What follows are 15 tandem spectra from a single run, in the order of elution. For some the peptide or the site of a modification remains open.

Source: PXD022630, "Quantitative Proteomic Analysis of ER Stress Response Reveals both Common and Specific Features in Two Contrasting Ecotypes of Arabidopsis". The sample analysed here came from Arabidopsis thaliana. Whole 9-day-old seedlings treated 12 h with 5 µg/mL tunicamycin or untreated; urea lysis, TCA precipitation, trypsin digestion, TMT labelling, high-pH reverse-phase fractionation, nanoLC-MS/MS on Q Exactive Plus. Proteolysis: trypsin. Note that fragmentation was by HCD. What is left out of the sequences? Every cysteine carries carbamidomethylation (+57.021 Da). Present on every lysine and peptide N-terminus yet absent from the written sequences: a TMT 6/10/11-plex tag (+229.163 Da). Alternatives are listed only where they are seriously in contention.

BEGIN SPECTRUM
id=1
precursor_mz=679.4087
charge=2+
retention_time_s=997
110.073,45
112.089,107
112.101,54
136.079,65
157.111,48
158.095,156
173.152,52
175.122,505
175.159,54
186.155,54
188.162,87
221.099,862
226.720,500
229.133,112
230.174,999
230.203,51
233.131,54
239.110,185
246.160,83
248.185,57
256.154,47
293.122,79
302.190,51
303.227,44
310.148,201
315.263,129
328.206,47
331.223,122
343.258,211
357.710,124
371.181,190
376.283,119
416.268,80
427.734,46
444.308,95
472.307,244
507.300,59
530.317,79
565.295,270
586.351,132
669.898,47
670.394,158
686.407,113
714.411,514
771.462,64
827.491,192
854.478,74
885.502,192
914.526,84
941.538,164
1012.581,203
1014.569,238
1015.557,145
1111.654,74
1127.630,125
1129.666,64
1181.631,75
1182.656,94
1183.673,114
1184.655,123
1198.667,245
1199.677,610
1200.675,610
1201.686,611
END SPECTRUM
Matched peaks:
* 112.089 = immonium R-NH3
* 157.111 = y1-H2O
* 158.095 = y1-NH3
* 175.122 = y1
* 229.133 = y2-NH3
* 230.174 = cleaved tag
* 246.160 = y2
* 315.263 = a1
* 328.206 = y3-NH3
* 343.258 = b1
* 416.268 = y4
* 444.308 = a2
* 472.307 = b2
* 530.317 = y5
* 586.351 = b3
* 669.898 = precursor-H2O^2
* 670.394 = precursor-NH3^2
* 686.407 = a4
* 714.411 = b4
* 771.462 = y7
* 827.491 = b5
* 885.502 = y8
* 941.538 = b6
* 1012.581 = b7
* 1111.654 = b8
Leading candidate: LENQINAVAR isolated at M+1 [secure]
Molecular formula: C55[13C]4H102N17[15N]O18; Intensity explained: 42%; Neutral mass: 1356.803 Da (M+1 peak)

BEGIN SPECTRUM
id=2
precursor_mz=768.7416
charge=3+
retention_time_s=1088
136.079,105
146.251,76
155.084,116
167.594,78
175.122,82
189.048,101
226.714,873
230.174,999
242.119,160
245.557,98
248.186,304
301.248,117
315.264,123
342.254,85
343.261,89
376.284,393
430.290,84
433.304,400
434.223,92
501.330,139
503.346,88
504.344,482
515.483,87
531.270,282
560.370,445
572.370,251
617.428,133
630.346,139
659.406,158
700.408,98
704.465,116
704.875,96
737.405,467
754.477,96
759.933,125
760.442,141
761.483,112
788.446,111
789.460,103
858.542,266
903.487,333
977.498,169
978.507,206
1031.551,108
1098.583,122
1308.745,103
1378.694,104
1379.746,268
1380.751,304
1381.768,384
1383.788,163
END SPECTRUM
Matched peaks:
* 230.174 = cleaved tag
* 242.119 = internal-PGS
* 376.284 = y1
* 430.290 = b2
* 433.304 = y2
* 501.330 = b3
* 504.344 = y3
* 572.370 = b4
* 617.428 = y4
* 659.406 = b5
* 704.465 = y5
* 761.483 = y6
* 788.446 = b6
* 789.460 = b6 isotope
* 858.542 = y7
* 903.487 = b7
* 1031.551 = b8
Leading candidate: SLAASEDQEN(deam)GNPGSLAGK [favoured]; else SLAASEDQENGN(deam)PGSLAGK [outside chance]
Neutral mass: 2303.203 Da

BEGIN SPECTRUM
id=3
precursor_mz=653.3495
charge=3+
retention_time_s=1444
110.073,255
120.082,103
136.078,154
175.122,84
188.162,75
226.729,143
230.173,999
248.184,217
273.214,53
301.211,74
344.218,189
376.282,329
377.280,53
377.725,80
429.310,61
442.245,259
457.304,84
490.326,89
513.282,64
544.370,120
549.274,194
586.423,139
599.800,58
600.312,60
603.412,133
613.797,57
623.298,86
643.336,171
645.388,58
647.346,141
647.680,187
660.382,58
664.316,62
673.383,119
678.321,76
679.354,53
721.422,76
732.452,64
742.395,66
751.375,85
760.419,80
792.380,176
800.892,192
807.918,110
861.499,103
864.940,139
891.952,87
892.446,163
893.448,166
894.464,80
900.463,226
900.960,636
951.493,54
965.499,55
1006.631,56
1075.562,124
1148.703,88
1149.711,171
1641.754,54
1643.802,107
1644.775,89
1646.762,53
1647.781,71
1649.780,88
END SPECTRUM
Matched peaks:
* 230.173 = cleaved tag
* 344.218 = b1
* 376.282 = y1
* 377.280 = y1 isotope
* 429.310 = a2
* 442.245 = y5^2
* 457.304 = b2
* 490.326 = y2
* 603.412 = y3
* 643.336 = y9^2
* 645.388 = a4
* 647.346 = precursor-H2O^3
* 647.680 = precursor-NH3^3
* 673.383 = b4
* 732.452 = y4
* 751.375 = y11^2
* 760.419 = b5
* 807.918 = y12^2
* 1075.562 = b8
Leading candidate: NLSESLSDEELNK and a sodium ion in place of a proton (+21.982 Da), position not fixed by the fragments [probable]
Neutral mass: 1957.027 Da

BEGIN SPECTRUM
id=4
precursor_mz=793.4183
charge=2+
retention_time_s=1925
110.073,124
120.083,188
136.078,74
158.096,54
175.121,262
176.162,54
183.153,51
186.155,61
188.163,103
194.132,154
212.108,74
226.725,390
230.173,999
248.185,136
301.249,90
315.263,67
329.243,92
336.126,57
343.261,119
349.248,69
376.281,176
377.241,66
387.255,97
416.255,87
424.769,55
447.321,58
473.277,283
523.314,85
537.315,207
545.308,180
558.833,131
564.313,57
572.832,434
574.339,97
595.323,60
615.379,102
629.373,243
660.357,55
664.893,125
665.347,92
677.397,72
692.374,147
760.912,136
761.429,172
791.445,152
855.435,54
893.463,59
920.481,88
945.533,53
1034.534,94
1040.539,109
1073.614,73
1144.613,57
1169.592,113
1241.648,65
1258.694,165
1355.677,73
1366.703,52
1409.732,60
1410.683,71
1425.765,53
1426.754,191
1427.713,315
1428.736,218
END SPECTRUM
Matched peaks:
* 120.083 = immonium F
* 158.096 = y1-NH3
* 175.121 = y1
* 230.173 = cleaved tag
* 416.255 = b1
* 545.308 = b2
* 665.347 = y5
* 692.374 = b3
* 791.445 = b4
* 893.463 = y7
* 920.481 = b5
* 1034.534 = b6
* 1040.539 = y8
* 1169.592 = y9
* 1410.683 = b9
Leading candidate: WEFVENQTFR isolated at M+1 [secure]
Molecular formula: C71[13C]4H106N17[15N]O20; Intensity explained: 32%; Neutral mass: 1584.822 Da (M+1 peak)

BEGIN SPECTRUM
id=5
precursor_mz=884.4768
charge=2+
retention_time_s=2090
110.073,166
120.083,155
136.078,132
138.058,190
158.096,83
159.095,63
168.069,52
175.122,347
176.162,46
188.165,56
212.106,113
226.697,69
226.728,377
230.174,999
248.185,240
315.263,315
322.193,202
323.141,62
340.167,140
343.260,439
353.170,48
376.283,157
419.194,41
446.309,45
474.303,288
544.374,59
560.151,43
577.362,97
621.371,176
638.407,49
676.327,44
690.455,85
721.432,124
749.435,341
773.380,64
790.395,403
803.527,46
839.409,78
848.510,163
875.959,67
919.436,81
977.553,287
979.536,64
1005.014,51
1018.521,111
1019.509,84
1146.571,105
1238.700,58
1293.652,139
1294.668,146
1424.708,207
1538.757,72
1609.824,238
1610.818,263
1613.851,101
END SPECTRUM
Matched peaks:
* 120.083 = immonium F
* 158.096 = y1-NH3
* 175.122 = y1
* 212.106 = internal-PN
* 230.174 = cleaved tag
* 315.263 = a1
* 322.193 = y2
* 340.167 = internal-PNQ
* 343.260 = b1
* 446.309 = a2
* 474.303 = b2
* 621.371 = b3
* 676.327 = y5-NH3
* 721.432 = a4
* 749.435 = b4
* 773.380 = y6-NH3
* 790.395 = y6
* 848.510 = b5
* 919.436 = y7
* 977.553 = b6
* 1018.521 = y8
* 1019.509 = y8 isotope
* 1146.571 = y9
* 1293.652 = y10
* 1294.668 = y10 isotope
* 1424.708 = y11
Leading candidate: LMFQVEPNQEFR isolated at M+1 [secure]
Molecular formula: C77[13C]4H124N19[15N]O22S; Intensity explained: 65%; Neutral mass: 1766.939 Da (M+1 peak)

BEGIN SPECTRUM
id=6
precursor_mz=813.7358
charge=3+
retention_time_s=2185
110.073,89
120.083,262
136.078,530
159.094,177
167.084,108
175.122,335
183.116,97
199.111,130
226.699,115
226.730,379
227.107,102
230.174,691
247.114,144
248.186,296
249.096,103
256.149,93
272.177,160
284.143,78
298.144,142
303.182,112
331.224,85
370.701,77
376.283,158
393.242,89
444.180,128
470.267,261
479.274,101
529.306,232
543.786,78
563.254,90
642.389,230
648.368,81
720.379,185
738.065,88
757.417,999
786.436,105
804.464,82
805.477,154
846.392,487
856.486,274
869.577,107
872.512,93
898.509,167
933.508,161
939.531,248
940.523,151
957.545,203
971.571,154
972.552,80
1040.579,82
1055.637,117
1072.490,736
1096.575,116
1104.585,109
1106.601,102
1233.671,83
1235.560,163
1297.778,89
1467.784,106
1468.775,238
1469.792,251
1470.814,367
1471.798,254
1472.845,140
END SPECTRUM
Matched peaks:
* 136.078 = immonium Y
* 159.094 = immonium W
* 175.122 = y1
* 199.111 = internal-PE-CO
* 227.107 = internal-PE
* 230.174 = cleaved tag
* 247.114 = internal-M(ox)V
* 249.096 = internal-TM(ox)
* 256.149 = internal-PW-CO
* 272.177 = y2
* 284.143 = internal-PW
* 444.180 = internal-PWC
* 529.306 = b3
* 563.254 = y4
* 642.389 = b4
* 757.417 = b5
* 846.392 = y6
* 856.486 = b6
* 939.531 = b7-H2O
* 940.523 = b7-NH3
* 957.545 = b7
* 1040.579 = b8-CH4SO
* 1072.490 = y8
* 1104.585 = b8
* 1235.560 = y9
Leading candidate: ANNLDVTM(ox)VYPEPWCMPR isolated at M+1 [secure]
Molecular formula: C104[13C]4H165N26[15N]O31S3; Intensity explained: 54%; Neutral mass: 2438.186 Da (M+1 peak)

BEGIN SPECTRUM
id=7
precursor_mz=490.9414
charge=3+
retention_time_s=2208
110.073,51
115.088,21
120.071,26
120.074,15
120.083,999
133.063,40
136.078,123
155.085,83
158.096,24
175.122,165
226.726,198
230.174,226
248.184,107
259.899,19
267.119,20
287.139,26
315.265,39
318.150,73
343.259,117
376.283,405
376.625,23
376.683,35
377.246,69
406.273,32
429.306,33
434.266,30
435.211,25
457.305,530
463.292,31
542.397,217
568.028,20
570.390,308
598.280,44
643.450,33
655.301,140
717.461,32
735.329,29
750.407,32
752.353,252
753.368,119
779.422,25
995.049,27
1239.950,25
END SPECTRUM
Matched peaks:
* 120.083 = immonium F
* 136.078 = immonium Y
* 155.085 = internal-PG
* 158.096 = y1-NH3
* 175.122 = y1
* 230.174 = cleaved tag
* 287.139 = y2-NH3
* 315.265 = a1
* 318.150 = internal-PGY
* 343.259 = b1
* 376.683 = y6^2
* 429.306 = a2
* 435.211 = y3
* 457.305 = b2
* 542.397 = a3
* 570.390 = b3
* 598.280 = y4
* 655.301 = y5
* 717.461 = b4
* 735.329 = y6-NH3
* 752.353 = y6
* 753.368 = y6 isotope
Leading candidate: LNLFPGYMER isolated at M+2 [secure]
Molecular formula: C65[13C]4H106N15[15N]O17S; Intensity explained: 74%; Neutral mass: 1469.802 Da (M+2 peak)

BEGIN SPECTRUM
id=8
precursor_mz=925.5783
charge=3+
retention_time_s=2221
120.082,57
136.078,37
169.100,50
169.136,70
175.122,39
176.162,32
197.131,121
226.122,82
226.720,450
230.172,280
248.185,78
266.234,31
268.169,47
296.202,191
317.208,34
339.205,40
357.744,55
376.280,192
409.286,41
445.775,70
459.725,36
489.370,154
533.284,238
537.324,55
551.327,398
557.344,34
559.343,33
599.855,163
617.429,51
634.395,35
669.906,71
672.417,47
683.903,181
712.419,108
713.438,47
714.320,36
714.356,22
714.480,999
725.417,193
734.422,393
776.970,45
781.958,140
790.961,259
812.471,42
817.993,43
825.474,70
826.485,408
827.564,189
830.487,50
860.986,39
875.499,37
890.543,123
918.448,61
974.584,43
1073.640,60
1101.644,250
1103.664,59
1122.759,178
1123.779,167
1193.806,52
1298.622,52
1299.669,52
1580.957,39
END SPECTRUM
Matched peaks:
* 169.100 = internal-PA
* 169.136 = internal-PV-CO
* 197.131 = internal-PV
* 226.122 = internal-PQ
* 230.172 = cleaved tag
* 268.169 = internal-APV
* 296.202 = internal-PVV
* 317.208 = b1
* 339.205 = internal-LPQ
* 357.744 = y4^2
* 376.280 = y1
* 409.286 = internal-PVVL
* 445.775 = b4^2
* 489.370 = y2
* 533.284 = b3
* 551.327 = b6^2
* 599.855 = b7^2
* 617.429 = y3
* 634.395 = internal-PVVLPQ
* 683.903 = b9^2
* 714.480 = y4
* 725.417 = b10-H2O^2
* 734.422 = b10^2
* 781.958 = b11-H2O^2
* 790.961 = b11^2
* 826.485 = b12^2
* 827.564 = y5
* 890.543 = b4
* 1073.640 = a6
* 1101.644 = b6
* 1122.759 = y8
* 1123.779 = y8 isotope
* 1193.806 = y9
* 1580.957 = b11
Leading candidate: STDKPNPPATIAPVVLPQLK isolated at M+1 [secure]
Molecular formula: C119[13C]12H220N27[15N]3O34; Intensity explained: 77%; Neutral mass: 2773.713 Da (M+1 peak)

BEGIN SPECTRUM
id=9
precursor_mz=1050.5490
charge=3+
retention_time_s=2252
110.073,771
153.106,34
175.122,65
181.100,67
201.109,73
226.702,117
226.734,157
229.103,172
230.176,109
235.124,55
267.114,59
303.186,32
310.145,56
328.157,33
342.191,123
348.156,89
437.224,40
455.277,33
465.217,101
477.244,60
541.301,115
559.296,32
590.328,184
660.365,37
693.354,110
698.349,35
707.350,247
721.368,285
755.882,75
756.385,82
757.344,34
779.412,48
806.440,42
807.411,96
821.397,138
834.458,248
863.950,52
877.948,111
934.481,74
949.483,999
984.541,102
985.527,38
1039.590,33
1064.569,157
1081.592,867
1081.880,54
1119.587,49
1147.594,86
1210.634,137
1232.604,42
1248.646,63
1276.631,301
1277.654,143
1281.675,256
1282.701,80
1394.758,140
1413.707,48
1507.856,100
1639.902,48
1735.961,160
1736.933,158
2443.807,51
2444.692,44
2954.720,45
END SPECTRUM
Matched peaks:
* 110.073 = immonium H
* 175.122 = y1
* 201.109 = internal-PM-CO
* 229.103 = internal-PM
* 230.176 = cleaved tag
* 235.124 = internal-HP
* 267.114 = internal-EH
* 303.186 = y2
* 310.145 = internal-PTE-H2O
* 328.157 = internal-PTE
* 342.191 = internal-PML
* 455.277 = internal-PMLL
* 465.217 = internal-PTEH
* 477.244 = b2
* 541.301 = y9^2
* 559.296 = y4
* 590.328 = b3
* 660.365 = y5
* 698.349 = b10-H2O^2
* 707.350 = b10^2
* 721.368 = b4
* 755.882 = b11^2
* 756.385 = y6-H2O
* 821.397 = b12^2
* 834.458 = b5
* 877.948 = b13^2
* 934.481 = b14^2
* 949.483 = b6
* 984.541 = y8
* 1064.569 = y9-NH3
* 1081.592 = y9
* 1119.587 = a8
* 1147.594 = b8
* 1210.634 = y10
* 1248.646 = a9
* 1276.631 = b9
* 1277.654 = b9 isotope
* 1281.675 = y11
* 1394.758 = y12
* 1413.707 = b10
* 1507.856 = y13
* 1735.961 = y15
Leading candidate: SCLMIDPTEHPMLLAEPPLNTQQQR isolated at M+1 [secure]
Molecular formula: C132[13C]4H223N36[15N]O42S3; Intensity explained: 83%; Neutral mass: 3148.625 Da (M+1 peak)

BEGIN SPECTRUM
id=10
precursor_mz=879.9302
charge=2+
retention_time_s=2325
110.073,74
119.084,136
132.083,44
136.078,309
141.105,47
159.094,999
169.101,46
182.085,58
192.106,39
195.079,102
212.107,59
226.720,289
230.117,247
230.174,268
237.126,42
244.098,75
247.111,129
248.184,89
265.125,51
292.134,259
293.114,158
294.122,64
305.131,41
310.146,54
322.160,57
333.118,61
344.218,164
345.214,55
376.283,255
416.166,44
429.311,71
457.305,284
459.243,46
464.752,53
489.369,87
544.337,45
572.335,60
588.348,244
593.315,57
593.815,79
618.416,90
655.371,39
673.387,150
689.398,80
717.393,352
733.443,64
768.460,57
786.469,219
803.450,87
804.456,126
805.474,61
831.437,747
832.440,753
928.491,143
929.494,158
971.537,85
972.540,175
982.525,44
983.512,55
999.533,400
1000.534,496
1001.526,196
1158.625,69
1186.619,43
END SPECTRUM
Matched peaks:
* 136.078 = immonium Y
* 141.105 = internal-PA-CO
* 159.094 = immonium W
* 169.101 = internal-PA
* 182.085 = y1
* 212.107 = internal-NP
* 230.117 = internal-TQ
* 230.174 = cleaved tag
* 237.126 = internal-YT-CO
* 244.098 = internal-EN
* 247.111 = internal-YT-H2O
* 265.125 = internal-YT
* 292.134 = y2-H2O
* 293.114 = y2-NH3
* 294.122 = y2-NH3 isotope
* 310.146 = y2
* 344.218 = b1
* 429.311 = a2
* 457.305 = b2
* 588.348 = b3
* 689.398 = a4
* 717.393 = b4
* 803.450 = a5
* 831.437 = b5
* 832.440 = b5 isotope
* 928.491 = b6
* 929.494 = b6 isotope
* 971.537 = a7
* 999.533 = b7
* 1000.534 = b7 isotope
* 1001.526 = b7 2nd isotope
Leading candidate: NIMENPAWYTQY [secure]
Molecular formula: C78[13C]4H116N17[15N]O23S; Intensity explained: 71%; Neutral mass: 1757.846 Da

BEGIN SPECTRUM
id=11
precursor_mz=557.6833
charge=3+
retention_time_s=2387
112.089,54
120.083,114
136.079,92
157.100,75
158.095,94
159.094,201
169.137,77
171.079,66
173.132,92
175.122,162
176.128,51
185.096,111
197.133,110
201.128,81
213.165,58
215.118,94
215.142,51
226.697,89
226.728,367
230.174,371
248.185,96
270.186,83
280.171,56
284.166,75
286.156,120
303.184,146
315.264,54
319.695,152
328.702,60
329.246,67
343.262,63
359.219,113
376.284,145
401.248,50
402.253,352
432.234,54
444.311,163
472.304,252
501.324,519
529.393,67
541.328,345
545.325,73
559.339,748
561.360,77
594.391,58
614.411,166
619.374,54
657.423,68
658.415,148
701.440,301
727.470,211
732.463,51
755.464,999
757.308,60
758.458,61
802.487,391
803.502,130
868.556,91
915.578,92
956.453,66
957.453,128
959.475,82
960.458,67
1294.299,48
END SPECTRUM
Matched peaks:
* 112.089 = immonium R-NH3
* 157.100 = internal-SP-CO
* 158.095 = y1-NH3
* 169.137 = internal-PV-CO
* 173.132 = internal-LS-CO
* 175.122 = y1
* 176.128 = y1 isotope
* 185.096 = internal-SP
* 197.133 = internal-PV
* 201.128 = internal-LS
* 213.165 = internal-VI
* 215.118 = y2-NH3
* 215.142 = internal-IT
* 230.174 = cleaved tag
* 270.186 = internal-VVA
* 284.166 = internal-SPV
* 286.156 = y3-NH3
* 303.184 = y3
* 359.219 = b1
* 401.248 = internal-VITS
* 402.253 = y4
* 444.311 = a2
* 472.304 = b2
* 501.324 = y5
* 541.328 = b3-H2O
* 559.339 = b3
* 614.411 = y6
* 701.440 = y7
* 727.470 = a5
* 755.464 = b5
* 802.487 = y8
* 803.502 = y8 isotope
* 868.556 = b6
* 915.578 = y9
Leading candidate: ELSPVITSIVVAGR isolated at M+1 [secure]
Molecular formula: C72[13C]4H133N18[15N]O22; Intensity explained: 71%; Neutral mass: 1670.028 Da (M+1 peak)

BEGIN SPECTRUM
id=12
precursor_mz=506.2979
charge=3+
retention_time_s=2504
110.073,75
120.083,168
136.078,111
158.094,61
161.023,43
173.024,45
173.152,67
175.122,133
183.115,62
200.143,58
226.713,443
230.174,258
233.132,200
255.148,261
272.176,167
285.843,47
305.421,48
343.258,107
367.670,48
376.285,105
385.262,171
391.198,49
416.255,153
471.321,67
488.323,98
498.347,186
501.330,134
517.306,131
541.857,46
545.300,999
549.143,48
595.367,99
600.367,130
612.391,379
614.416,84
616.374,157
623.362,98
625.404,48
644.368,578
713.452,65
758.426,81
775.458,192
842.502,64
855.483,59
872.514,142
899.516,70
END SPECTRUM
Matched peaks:
* 136.078 = immonium Y
* 158.094 = y1-NH3
* 175.122 = y1
* 230.174 = cleaved tag
* 255.148 = y2-NH3
* 272.176 = y2
* 385.262 = y3
* 391.198 = internal-YNL
* 416.255 = b1
* 498.347 = y4
* 517.306 = a2
* 545.300 = b2
* 595.367 = y5-NH3
* 612.391 = y5
* 616.374 = a3
* 644.368 = b3
* 758.426 = y6-NH3
* 775.458 = y6
* 855.483 = y7-NH3
* 872.514 = y7
Leading candidate: WEVPYNLLPR isolated at M+1 [secure]
Molecular formula: C70[13C]4H111N16[15N]O17; Intensity explained: 64%; Neutral mass: 1515.872 Da (M+1 peak)

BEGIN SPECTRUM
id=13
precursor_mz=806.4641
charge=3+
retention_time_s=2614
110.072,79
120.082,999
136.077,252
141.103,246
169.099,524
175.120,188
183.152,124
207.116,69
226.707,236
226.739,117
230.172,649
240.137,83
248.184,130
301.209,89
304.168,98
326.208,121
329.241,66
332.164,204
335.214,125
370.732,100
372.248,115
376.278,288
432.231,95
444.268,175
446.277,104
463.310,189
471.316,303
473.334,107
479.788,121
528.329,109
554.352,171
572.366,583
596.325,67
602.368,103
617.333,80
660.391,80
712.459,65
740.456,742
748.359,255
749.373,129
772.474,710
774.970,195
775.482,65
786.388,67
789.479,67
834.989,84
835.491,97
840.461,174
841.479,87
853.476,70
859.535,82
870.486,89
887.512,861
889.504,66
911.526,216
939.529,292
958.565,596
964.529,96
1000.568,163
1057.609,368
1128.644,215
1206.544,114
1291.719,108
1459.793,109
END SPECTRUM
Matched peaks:
* 120.082 = immonium F
* 136.077 = immonium Y
* 141.103 = internal-PA-CO
* 169.099 = internal-PA
* 175.120 = y1
* 230.172 = cleaved tag
* 240.137 = internal-APA
* 301.209 = b1
* 332.164 = internal-PAY
* 372.248 = b2
* 446.277 = y4
* 471.316 = b3
* 554.352 = b4-H2O
* 572.366 = b4
* 602.368 = y6
* 712.459 = a6
* 740.456 = b6
* 772.474 = y8
* 958.565 = b8
* 1057.609 = y11
* 1128.644 = y12
* 1291.719 = y13
* 1459.793 = y15
Leading candidate: AAVTPAFAPAYAGIN(deam)GLGVSLAR [probable]
Molecular formula: C108[13C]4H178N27[15N]O31; Intensity explained: 56%; Neutral mass: 2416.370 Da

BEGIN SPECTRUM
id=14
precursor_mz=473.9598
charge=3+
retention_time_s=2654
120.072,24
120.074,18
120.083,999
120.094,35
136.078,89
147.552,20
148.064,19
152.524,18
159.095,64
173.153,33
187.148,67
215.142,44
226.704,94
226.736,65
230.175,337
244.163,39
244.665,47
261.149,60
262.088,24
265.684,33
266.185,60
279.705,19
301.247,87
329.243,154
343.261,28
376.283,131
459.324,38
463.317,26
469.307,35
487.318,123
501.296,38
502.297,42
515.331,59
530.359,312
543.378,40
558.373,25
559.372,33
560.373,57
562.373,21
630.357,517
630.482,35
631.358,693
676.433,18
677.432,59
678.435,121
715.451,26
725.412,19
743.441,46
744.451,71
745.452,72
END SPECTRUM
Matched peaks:
* 120.083 = immonium F
* 159.095 = immonium W
* 230.175 = cleaved tag
* 265.684 = y3^2
* 301.247 = a1
* 329.243 = b1
* 376.283 = y1
* 459.324 = y2
* 515.331 = b2
* 530.359 = y3
* 630.357 = b3
* 677.432 = y4
* 715.451 = a4
* 743.441 = b4
Leading candidate: VWDLFAT(-h2o)K [probable]
Molecular formula: C64[13C]8H108N12[15N]2O15; Intensity explained: 56%; Taxon: Arabidopsis thaliana; Neutral mass: 1418.858 Da

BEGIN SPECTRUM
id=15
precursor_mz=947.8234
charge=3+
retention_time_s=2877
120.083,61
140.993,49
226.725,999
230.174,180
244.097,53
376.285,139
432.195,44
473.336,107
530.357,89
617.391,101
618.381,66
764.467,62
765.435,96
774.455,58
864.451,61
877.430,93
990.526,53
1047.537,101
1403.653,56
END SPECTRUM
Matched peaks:
* 120.083 = immonium F
* 230.174 = cleaved tag
* 376.285 = y1
* 473.336 = y2
* 530.357 = y3
* 617.391 = y4
* 764.467 = y5
* 877.430 = b5
* 990.526 = b6
* 1047.537 = b7
Leading candidate: LMCENLGLDQEDIMNAFSGPK isolated at M+1 [probable]
Molecular formula: C116[13C]8H200N28[15N]2O39S3; Intensity explained: 40%; Neutral mass: 2840.448 Da (M+1 peak)